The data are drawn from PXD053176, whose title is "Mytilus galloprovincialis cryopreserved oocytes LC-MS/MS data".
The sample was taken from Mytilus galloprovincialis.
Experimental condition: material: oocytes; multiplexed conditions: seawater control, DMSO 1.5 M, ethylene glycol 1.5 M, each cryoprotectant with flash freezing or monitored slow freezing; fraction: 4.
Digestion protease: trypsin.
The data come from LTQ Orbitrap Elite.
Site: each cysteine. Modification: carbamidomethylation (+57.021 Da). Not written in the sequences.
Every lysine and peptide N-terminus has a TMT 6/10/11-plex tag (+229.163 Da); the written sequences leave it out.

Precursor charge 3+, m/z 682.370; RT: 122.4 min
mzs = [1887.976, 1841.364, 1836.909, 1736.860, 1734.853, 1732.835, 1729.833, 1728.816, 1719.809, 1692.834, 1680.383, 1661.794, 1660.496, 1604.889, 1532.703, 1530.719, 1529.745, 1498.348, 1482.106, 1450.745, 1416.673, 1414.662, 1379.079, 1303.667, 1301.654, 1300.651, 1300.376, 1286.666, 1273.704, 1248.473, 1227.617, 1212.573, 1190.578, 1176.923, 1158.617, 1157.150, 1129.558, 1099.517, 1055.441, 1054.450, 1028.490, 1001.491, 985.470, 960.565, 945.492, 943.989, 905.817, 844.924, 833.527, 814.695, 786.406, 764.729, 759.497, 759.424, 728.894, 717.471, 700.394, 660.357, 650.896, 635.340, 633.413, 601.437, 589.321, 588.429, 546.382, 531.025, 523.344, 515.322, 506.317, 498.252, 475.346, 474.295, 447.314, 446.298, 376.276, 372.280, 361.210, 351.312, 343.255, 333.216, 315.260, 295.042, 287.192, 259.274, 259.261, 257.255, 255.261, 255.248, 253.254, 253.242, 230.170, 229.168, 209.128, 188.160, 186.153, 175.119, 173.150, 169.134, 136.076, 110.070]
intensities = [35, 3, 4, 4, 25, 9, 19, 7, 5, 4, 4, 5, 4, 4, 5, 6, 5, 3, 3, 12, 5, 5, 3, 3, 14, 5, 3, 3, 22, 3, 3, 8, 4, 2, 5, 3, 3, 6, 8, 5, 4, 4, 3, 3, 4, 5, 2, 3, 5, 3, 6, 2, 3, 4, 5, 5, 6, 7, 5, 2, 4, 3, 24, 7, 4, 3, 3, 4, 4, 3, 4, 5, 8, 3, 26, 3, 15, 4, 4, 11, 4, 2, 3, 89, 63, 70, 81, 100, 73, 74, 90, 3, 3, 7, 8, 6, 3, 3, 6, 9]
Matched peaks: 230.170 intact tag; 333.216 a1; 361.210 b1; 376.276 y1; 446.298 a2; 447.314 y2; 474.295 b2; 546.382 y3; 589.321 b3; 633.413 y4; 660.357 b4; 728.894 y12(2+); 759.424 b5; 786.406 y13(2+); 833.527 y6; 1158.617 y9; 1212.573 b9; 1286.666 y10
First choice: MIDAVQTSDVTSVAK with a sodium ion in place of a proton (+21.982 Da) (unlocalised)
Chance of being right: 40%